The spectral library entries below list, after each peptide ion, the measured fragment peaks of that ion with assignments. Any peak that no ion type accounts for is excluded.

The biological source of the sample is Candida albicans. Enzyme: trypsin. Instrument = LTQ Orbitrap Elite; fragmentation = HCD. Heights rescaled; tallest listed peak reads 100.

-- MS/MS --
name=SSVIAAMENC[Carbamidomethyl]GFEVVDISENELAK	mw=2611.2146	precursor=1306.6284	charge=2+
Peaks
(120.081) 41 "imm(F)"
(129.103) 25 "y1-H2O+"
(218.150) 20 "y2+"
(256.131) 100 "b3-H2O+"
(274.142) 51 "b3+"
(331.237) 29 "y3+"
(357.176) 24 "int(NEL)"
(387.223) 21 "b4+"
(460.281) 20 "y4+"
(511.291) 33 "b6-H2O+"
(529.298) 55 "b6+"
(789.388) 23 "b8+"
(790.394) 76 "y7+"
(903.474) 25 "y8+"
(1018.503) 74 "y9+"
(1117.580) 49 "y10+"
(1216.631) 33 "y11+"
(1345.660) 36 "y12+"
(1823.849) 32 "y16+"
Certainty: 90%

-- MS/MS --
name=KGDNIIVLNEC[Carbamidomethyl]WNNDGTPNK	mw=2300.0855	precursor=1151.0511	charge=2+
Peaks
(129.103) 28 "y1-H2O+"
(147.114) 13 "y1+"
(186.125) 10 "b2+"
(212.104) 26 "int(PN)"
(244.129) 9 "y2-NH3+"
(261.157) 12 "y2+"
(287.101) 8 "int(GDN)"
(301.152) 8 "b3+"
(341.184) 18 "y3-NH3+"
(358.210) 100 "y3+"
(370.175) 16 "int(GTPN)"
(398.168) 13 "b4-NH3+"
(400.181) 14 "int(GDNI)"
(415.197) 13 "b4+"
(459.261) 8 "y4+"
(500.287) 28 "a5+"
(510.269) 9 "b5-H2O+"
(511.253) 35 "b5-NH3+"
(516.284) 34 "y5+"
(528.283) 38 "b5+"
(613.368) 27 "a6+"
(624.344) 9 "b6-NH3+"
(641.369) 46 "b6+"
(712.443) 12 "a7+"
(740.439) 52 "b7+"
(745.350) 13 "y7+"
(853.513) 26 "b8+"
(859.393) 13 "y8+"
(967.569) 8 "b9+"
(1045.470) 10 "y9+"
(1096.598) 13 "b10+"
(1142.544) 22 "p-NH3++"
(1205.501) 19 "y10+"
(1334.518) 10 "y11+"
(1448.572) 25 "y12+"
(1561.677) 32 "y13+"
(1660.766) 30 "y14+"
Certainty: 99%

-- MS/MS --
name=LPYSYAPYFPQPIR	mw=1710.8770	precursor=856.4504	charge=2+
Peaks
(101.072) 24 "imm(Q)"
(120.082) 15 "imm(F)"
(136.077) 50 "imm(Y)"
(175.120) 9 "y1+"
(183.150) 22 "a2+"
(198.124) 6 "int(PQ-CO)"
(211.145) 27 "b2+"
(226.120) 40 "int(PQ)"
(233.130) 27 "int(PY-CO)"
(251.104) 7 "int(YS)"
(261.125) 21 "int(PY)"
(330.147) 14 "int(PYS-H2O)"
(348.158) 19 "int(PYS)"
(368.232) 8 "y3-NH3+"
(374.210) 7 "b3+"
(385.258) 8 "y3+"
(443.231) 8 "b4-H2O+"
(461.242) 9 "b4+"
(511.222) 8 "int(PYSY)"
(582.259) 10 "int(PYSYA)"
(610.371) 19 "y5+"
(757.444) 6 "y6+"
(1017.557) 100 "y8+"
(1088.595) 36 "y9+"
(1251.660) 15 "y10+"
(1338.688) 25 "y11+"
(1501.750) 21 "y12+"
Certainty: 99%